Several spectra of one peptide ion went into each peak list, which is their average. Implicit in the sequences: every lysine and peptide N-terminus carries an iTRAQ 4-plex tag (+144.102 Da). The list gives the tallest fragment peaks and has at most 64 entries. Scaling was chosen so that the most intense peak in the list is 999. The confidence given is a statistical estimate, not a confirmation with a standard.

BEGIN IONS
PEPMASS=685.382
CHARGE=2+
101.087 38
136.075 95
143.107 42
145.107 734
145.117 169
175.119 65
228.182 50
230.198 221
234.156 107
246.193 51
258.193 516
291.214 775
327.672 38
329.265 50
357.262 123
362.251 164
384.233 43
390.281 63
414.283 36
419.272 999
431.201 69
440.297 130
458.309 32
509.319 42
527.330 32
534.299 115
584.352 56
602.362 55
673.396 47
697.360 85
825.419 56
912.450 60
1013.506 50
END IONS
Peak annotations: 136.075 (Imm-Y), 145.107 (intact tag), 230.198 (a1), 258.193 (b1), 291.214 (y1), 329.265 (a2), 357.262 (b2), 362.251 (y2), 419.272 (y3), 440.297 (b3-H2O), 458.309 (b3), 527.330 (b4-H2O), 534.299 (y4), 584.352 (b5-H2O), 602.362 (b5), 673.396 (b6), 697.360 (y5), 825.419 (y7), 912.450 (y8), 1013.506 (y9)
Proposed peptide: LVTSGAYDGAK
Certainty: almost certain, 99%
Modified residues: only the fixed ones
Intensity explained: 84%
Protein match: Peptidyl-prolyl cis-trans isomerase CYP37, chloroplastic (CYP37, P82869)
Position in protein: 312-322
Species: Arabidopsis thaliana

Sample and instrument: The material is from Arabidopsis thaliana. Fragmentation | HCD.